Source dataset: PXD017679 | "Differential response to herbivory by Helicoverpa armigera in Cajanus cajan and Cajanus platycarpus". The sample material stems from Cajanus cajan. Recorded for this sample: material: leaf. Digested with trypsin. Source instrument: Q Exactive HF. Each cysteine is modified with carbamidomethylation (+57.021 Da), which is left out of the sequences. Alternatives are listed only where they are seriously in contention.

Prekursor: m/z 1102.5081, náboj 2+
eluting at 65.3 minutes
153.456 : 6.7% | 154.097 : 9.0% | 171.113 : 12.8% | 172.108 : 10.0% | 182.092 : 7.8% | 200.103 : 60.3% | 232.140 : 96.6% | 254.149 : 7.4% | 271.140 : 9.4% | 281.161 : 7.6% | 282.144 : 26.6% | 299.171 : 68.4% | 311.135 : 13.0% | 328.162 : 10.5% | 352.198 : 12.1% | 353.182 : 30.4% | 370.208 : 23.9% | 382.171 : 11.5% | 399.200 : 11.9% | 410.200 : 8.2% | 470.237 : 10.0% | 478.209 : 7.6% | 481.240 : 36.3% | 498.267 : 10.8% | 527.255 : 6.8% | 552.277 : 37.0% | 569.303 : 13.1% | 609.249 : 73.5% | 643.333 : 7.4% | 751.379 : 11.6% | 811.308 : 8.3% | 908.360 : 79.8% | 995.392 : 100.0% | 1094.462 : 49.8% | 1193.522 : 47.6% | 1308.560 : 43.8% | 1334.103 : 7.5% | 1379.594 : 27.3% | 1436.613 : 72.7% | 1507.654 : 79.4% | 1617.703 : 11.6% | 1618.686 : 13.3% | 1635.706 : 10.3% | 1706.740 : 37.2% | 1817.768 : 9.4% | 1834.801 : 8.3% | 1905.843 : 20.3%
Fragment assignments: 232.14: y2 +GR, 478.21: y4 +MD, 609.25: y5 +M, 811.31: y7 +SD, 908.36: y8 +P, 995.39: y9 +S, 1094.46: y10 +V, 1193.52: y11 +V, 1308.56: y12 +D, 1379.59: y13 +A, 1436.61: y14 +G, 1507.65: y15 +A, 1635.71: y16 +Q, 1706.74: y17 +A, 1834.80: y18 +Q, 1905.84: y19 +A, 200.10: b2 +QA, 299.17: b3 +V, 370.21: b4 +A, 498.27: b5 +Q, 569.30: b6 +A, 1617.70: y16-H2O, 1618.69: y16-NH3, 1817.77: y18-NH3, 182.09: b2-H2O, 281.16: b3-H2O, 282.14: b3-NH3, 352.20: b4-H2O, 353.18: b4-NH3, 481.24: b5-NH3, 552.28: b6-NH3, 751.38: b8-NH3, 172.11: a2, 171.11: internal-AV, 271.14: internal-AQA, 328.16: internal-QAQ, 399.20: internal-AQAQ
Putative peptide: QAVAQAQAGADVVSPSDMMDGR (almost certain, 99%)
Modifications: none
Elemental formula: C88H146N28O34S2
Calculated monoisotopic mass: 2202.9998 Da
Mass error: +0.9 ppm
Intensity explained: 93%
Species: Cajanus cajan
Precursor neutral mass: 2203.002 Da
Order taken from the database: Q1-A2, S16-D17, M19-D20, G21-R22